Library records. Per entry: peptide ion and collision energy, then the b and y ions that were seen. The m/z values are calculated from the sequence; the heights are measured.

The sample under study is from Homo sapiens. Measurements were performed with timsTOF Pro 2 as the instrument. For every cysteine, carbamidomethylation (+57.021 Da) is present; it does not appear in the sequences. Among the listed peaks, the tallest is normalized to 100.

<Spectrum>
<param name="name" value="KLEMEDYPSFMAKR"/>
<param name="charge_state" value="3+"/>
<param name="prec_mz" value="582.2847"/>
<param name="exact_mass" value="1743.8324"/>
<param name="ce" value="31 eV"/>
<x>371.229 374.251 502.269 505.292 622.292 652.360 687.813 739.392 746.339 836.445 909.402 1114.535</x>
<intensity>45.3 95.3 31.2 35.9 21.9 82.8 17.2 15.6 39.1 37.5 20.3 100.0</intensity>
<annotation>"b3" "y3" "b4" "y4" "y10++" "y5" "y11++" "y6" "b6" "y7" "b7" "y9"</annotation>
</Spectrum>

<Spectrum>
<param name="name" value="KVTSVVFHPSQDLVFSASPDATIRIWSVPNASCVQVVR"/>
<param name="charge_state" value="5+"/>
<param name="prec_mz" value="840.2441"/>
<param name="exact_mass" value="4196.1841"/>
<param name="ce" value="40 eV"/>
<x>228.171 251.161 373.256 424.226 501.314 515.319 565.293 600.383 605.833 614.387 614.827 658.343 663.346 719.888 751.383 760.413 761.456 769.422 842.956 847.445 886.473 898.515 918.483 921.991 965.507 993.041 995.567 1014.033 1028.560 1032.526 1086.073 1129.578 1134.599 1178.115 1214.131 1228.647 1257.150 1292.182 1325.685 1441.764 1537.837</x>
<intensity>11.2 100.0 41.1 20.6 43.9 12.2 76.6 54.2 19.6 53.3 80.4 45.8 62.6 82.2 36.5 72.0 10.3 20.6 27.1 18.7 62.6 10.3 43.0 9.3 51.4 55.1 71.0 20.6 18.7 10.3 38.3 46.7 68.2 27.1 40.2 49.5 22.4 9.3 9.3 22.4 31.8</intensity>
<annotation>"b2" "y4++" "y3" "y7++" "y4" "b5" "y10++" "y5" "b11++" "b6" "y11++" "y12++" "b12++" "b13++" "y13++" "y6" "b7" "b14++" "b15++" "y7" "b16++" "b8" "y8" "b17++" "b18++" "y17++" "b9" "b19++" "y18++" "y9" "y19++" "y10" "y20++" "y21++" "b23++" "y11" "y23++" "b24++" "b12" "b26++" "b14"</annotation>
</Spectrum>

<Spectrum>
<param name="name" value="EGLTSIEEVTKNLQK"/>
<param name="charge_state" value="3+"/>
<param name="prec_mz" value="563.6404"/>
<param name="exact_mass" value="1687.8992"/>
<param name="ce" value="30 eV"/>
<x>275.171 388.255 488.235 502.298 544.801 601.343 630.393 644.859 695.383 730.362 731.441 830.509 1088.595 1389.758</x>
<intensity>38.2 95.6 38.2 91.2 32.3 100.0 52.9 57.4 36.8 20.6 69.1 32.3 52.9 33.8</intensity>
<annotation>"y2" "y3" "b5" "y4" "y9++" "y10++" "y5" "y11++" "y12++" "b7" "y6" "y7" "y9" "y12"</annotation>
</Spectrum>

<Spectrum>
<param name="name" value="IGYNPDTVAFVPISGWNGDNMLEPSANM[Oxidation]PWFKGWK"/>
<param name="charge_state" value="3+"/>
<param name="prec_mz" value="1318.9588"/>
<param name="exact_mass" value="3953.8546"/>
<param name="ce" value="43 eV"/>
<x>448.219 860.415 948.509 1177.589 1284.575 1389.644 1439.178 1464.709 1548.231</x>
<intensity>100.0 17.9 48.2 17.9 41.1 100.0 48.2 21.4 51.8</intensity>
<annotation>"b4" "b8" "y7" "b11" "y22++" "y24++" "y25++" "y12" "y27++"</annotation>
</Spectrum>

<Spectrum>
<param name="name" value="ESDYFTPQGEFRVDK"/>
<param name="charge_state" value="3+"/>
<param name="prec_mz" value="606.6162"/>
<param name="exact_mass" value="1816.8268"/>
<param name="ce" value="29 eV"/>
<x>332.109 425.725 489.754 538.280 588.804 662.338 664.378 743.870 850.442 1075.553</x>
<intensity>30.0 34.4 28.9 100.0 28.9 55.6 12.2 62.2 11.1 26.7</intensity>
<annotation>"b3" "y7++" "y8++" "y9++" "y10++" "y11++" "y5" "y12++" "y7" "y9"</annotation>
</Spectrum>

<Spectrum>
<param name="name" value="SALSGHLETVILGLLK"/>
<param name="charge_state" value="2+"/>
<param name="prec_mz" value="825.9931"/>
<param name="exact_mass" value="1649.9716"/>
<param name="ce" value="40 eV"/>
<x>272.160 359.193 373.281 430.302 543.386 553.273 656.471 666.357 755.539 896.447 985.629 995.516 1098.713 1108.600 1221.684 1235.772 1278.705 1379.826 1391.789 1504.873</x>
<intensity>28.4 28.4 45.9 54.1 67.6 100.0 32.4 28.4 14.9 13.5 63.5 14.9 43.2 50.0 47.3 13.5 40.6 13.5 31.1 17.6</intensity>
<annotation>"b3" "b4" "y3" "y4" "y5" "b6" "y6" "b7" "y7" "b9" "y9" "b10" "y10" "b11" "b12" "y11" "b13" "y13" "b14" "b15"</annotation>
</Spectrum>

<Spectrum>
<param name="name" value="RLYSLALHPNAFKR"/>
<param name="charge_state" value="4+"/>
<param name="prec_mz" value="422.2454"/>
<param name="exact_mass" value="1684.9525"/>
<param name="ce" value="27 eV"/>
<x>270.192 433.256 520.288 521.319 633.372 635.362 732.415 817.493 982.558</x>
<intensity>100.0 49.5 46.2 23.7 36.5 35.5 68.8 26.9 54.8</intensity>
<annotation>"b2" "b3" "b4" "y4" "b5" "y5" "y6" "b7" "y8"</annotation>
</Spectrum>

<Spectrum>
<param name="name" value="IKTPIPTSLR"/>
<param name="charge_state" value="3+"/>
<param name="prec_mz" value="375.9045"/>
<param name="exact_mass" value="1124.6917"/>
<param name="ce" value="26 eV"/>
<x>242.186 343.234 375.235 440.287 476.283 573.336</x>
<intensity>100.0 91.1 37.3 80.6 29.9 62.7</intensity>
<annotation>"b2" "b3" "y3" "b4" "y4" "y5"</annotation>
</Spectrum>

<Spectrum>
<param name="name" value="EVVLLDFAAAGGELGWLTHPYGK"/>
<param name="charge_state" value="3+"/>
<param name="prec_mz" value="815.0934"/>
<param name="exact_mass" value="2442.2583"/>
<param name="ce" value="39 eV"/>
<x>204.134 229.118 328.187 367.198 441.271 464.250 529.775 554.355 586.317 601.309 650.838 669.382 702.357 707.859 743.378 778.896 814.415 815.441 816.450 887.487 887.949 945.463 958.524 1001.520 1002.005 1058.542 1058.547 1108.081 1171.626 1300.668 1357.690 1385.731 1414.711 1485.749 1556.786 1627.823 1628.832</x>
<intensity>32.1 37.6 100.0 16.4 37.6 90.9 38.8 13.3 33.9 63.6 21.8 24.2 50.9 28.5 20.0 13.3 32.7 30.3 55.2 14.6 30.9 37.6 23.0 13.3 25.5 32.7 37.6 27.3 23.0 28.5 18.2 22.4 25.5 21.2 7.3 32.1 6.1</intensity>
<annotation>"y2" "b2" "b3" "y3" "b4" "y4" "y9++" "b5" "y10++" "y5" "y11++" "b6" "y6" "y13++" "y14++" "y15++" "y16++" "y7" "b7" "b8" "y17++" "y18++" "b9" "y8" "y19++" "y9" "y20++" "y21++" "y10" "y11" "y12" "b14" "y13" "y14" "y15" "y16" "b16"</annotation>
</Spectrum>

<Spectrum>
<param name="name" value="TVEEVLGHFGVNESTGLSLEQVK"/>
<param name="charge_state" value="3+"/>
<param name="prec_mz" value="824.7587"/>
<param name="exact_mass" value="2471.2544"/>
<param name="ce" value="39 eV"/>
<x>201.123 330.166 374.240 459.209 487.779 503.282 535.269 558.277 584.803 616.366 641.825 652.838 671.361 703.398 706.346 728.383 730.883 816.483 828.897 865.441 872.947 873.504 901.458 958.000 974.552 1007.534 1061.584 1069.531 1072.055 1136.576 1168.600 1190.626 1282.643 1411.685 1460.759 1656.786</x>
<intensity>32.2 7.2 16.4 25.7 29.6 46.7 19.1 13.2 23.0 15.1 7.2 7.9 15.1 89.5 40.8 21.1 14.5 7.2 15.8 6.6 24.3 100.0 36.8 46.7 38.8 15.1 13.2 7.9 40.8 40.8 19.1 7.9 15.1 6.6 6.6 14.5</intensity>
<annotation>"b2" "b3" "y3" "b4" "y9++" "y4" "b10++" "b5" "b11++" "y5" "b12++" "y12++" "b6" "y6" "b13++" "b7" "y14++" "y7" "b16++" "b8" "y16++" "y8" "y17++" "y18++" "y9" "y19++" "y10" "b10" "y20++" "y21++" "b11" "y11" "b12" "b13" "y14" "b16"</annotation>
</Spectrum>